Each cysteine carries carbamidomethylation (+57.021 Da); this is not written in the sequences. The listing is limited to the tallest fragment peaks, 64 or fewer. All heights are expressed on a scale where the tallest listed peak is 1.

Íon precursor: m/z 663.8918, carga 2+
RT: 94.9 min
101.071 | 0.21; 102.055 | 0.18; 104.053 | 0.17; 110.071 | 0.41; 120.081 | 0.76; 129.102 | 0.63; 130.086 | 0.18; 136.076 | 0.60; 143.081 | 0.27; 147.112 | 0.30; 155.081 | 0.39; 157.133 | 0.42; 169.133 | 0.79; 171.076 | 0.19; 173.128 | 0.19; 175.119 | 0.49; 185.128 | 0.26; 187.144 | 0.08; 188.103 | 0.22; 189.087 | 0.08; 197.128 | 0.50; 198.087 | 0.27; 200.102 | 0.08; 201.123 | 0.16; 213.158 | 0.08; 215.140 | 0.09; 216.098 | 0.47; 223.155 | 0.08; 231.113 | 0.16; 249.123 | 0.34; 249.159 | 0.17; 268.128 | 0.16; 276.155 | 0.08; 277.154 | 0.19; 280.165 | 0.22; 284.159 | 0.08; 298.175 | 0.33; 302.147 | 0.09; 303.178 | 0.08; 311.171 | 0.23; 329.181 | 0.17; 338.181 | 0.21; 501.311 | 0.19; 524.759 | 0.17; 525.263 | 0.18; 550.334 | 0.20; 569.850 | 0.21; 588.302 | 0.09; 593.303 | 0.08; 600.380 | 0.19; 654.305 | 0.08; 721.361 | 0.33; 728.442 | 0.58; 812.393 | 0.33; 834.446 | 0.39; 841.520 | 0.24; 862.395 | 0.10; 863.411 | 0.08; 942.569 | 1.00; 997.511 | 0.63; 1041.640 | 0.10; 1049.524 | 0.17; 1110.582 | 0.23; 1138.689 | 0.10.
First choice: STPVTIQVINVR (confidence 99%)
PTMs: none
Chemical formula: C58H103N17O18
Monoisotopic mass: 1325.7667 Da
Backbone bonds with an ion: 8 of 11
Protein match: Desmoglein-3 (DSG3, P32926)
Residues: 367-378
Peptide ends: one end was not made by the enzyme
Order not fixed by the main ion series: S1-T2, I9-V11
Labelled peaks:
- y8, 942.569
- y6, 728.442
- y1, 175.119
- internal TPV, 298.175
- y7, 841.520
- internal TPV-H2O, 280.165
- imm(Q), 101.071
- y10^2, 569.850
- y4, 501.311
- b2-H2O, 171.076
- y5, 600.380
- b3-H2O, 268.128
- y9, 1041.640
- y10, 1138.689
- b2, 189.087

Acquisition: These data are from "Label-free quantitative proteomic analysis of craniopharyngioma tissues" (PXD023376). The sample was taken from Homo sapiens. Experimental condition: material: tumor tissue; clinical group: papillary craniopharyngioma. Proteolysis was carried out with trypsin. Instrument: Q Exactive Plus, HCD.